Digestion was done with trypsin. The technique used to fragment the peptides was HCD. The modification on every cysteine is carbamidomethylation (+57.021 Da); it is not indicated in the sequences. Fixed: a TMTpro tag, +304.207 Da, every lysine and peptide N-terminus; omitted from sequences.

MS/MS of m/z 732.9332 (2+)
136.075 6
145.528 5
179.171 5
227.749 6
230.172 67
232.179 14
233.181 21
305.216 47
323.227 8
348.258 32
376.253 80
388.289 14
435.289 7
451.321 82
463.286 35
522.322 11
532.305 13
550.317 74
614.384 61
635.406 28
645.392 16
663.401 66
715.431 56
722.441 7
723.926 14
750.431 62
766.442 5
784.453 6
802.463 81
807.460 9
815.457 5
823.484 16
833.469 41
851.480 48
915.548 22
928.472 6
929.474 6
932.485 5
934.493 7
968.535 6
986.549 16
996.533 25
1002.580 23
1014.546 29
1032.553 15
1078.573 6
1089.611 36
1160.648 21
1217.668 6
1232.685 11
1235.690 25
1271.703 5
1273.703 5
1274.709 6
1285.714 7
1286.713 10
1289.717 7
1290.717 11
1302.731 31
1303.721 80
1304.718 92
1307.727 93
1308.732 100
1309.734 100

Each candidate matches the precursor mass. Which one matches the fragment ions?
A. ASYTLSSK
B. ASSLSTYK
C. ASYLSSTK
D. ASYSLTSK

Answer B: ASSLSTYK. b and y ion matches: 6 for A, 14 for B, 6 for C and 6 for D.

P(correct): 99%
Ion assignments: 451.321 is y1; 802.463 is y4; 376.253 is b1; 550.317 is b3; 663.401 is b4; 750.431 is b5; 614.384 is y2; 715.431 is y3; 851.480 is b6; 305.216 is whole tag; 833.469 is b6-18; 1089.611 is y7; 463.286 is b2; 348.258 is a1; 1014.546 is b7; 635.406 is a4; 996.533 is b7-18; 1002.580 is y6; 915.548 is y5; 645.392 is b4-18; 986.549 is a7; 823.484 is a6; 723.926 is precursor-18^2; 532.305 is b3-18; 522.322 is a3; 722.441 is a5; 435.289 is a2; 136.075 is imm(Y); 784.453 is y4-18